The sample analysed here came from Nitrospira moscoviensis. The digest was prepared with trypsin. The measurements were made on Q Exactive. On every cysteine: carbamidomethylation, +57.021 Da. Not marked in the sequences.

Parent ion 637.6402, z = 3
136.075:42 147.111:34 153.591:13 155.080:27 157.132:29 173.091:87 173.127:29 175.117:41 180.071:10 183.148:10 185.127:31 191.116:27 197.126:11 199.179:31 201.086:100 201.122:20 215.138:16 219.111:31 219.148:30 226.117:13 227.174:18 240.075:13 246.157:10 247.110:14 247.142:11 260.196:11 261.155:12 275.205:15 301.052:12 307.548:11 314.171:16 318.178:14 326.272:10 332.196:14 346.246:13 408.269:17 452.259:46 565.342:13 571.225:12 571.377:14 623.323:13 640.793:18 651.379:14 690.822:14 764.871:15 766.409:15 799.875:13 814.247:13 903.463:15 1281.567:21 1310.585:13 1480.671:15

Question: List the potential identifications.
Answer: AEIAFVMDMHDFSAAKK
Conf.: 99%

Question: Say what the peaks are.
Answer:
* 147.111 = y1
* 173.091 = a2
* 201.086 = b2
* 275.205 = y2
* 314.171 = b3
* 318.178 = AFV internal
* 332.196 = IAF internal
* 346.246 = y3
* 640.793 = y11(2+)
* 651.379 = y6
* 766.409 = y7
* 903.463 = y8

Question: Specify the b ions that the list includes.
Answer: b2 and b3.

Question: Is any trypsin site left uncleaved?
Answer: Missed cleavage count: 1; located after K16.